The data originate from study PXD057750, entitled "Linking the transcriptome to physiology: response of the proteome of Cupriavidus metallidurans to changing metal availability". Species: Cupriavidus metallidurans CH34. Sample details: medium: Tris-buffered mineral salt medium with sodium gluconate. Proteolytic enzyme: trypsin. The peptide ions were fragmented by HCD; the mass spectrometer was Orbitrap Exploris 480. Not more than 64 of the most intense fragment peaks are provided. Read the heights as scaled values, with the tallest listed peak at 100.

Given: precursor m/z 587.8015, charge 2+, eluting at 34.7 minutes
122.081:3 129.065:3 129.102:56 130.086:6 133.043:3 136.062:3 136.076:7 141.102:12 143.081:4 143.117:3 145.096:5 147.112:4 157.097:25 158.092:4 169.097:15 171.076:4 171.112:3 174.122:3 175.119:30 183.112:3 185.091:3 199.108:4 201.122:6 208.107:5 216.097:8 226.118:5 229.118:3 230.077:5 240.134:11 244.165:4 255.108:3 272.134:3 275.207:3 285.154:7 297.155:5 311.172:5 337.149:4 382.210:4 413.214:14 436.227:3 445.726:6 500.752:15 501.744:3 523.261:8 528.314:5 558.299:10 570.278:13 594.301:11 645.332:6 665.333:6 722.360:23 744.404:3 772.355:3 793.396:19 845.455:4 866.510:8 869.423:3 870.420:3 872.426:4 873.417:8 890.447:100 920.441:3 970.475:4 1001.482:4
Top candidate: GVQPAGAASFNR, confident
Elemental formula: C50H79N17O16; Theoretical neutral mass: 1173.5891 Da; Precursor mass error: -0.5 ppm; Matched intensity: 68%; Precursor neutral mass: 1173.588 Da
Matched peaks:
  890.447 y9+
  129.102 a2+
  175.119 y1+
  157.097 b2+
  722.360 y7+
  793.396 y8+
  500.752 y10-H2O++
  169.097 internal-PA
  141.102 internal-PA-CO
  594.301 y5+
  523.261 y4+
  873.417 y9-NH3+
  285.154 b3+
  445.726 y9++
  665.333 y6+
  226.118 internal-QP
  297.155 internal-QPA
  872.426 y9-H2O+
  158.092 y1-NH3+
  1001.482 y10-NH3+
  143.081 internal-AA
  382.210 b4+
  870.420 b10-NH3+ isotope
  436.227 y3+
  869.423 b10-NH3+
  272.134 y2-NH3+
  129.065 internal-AG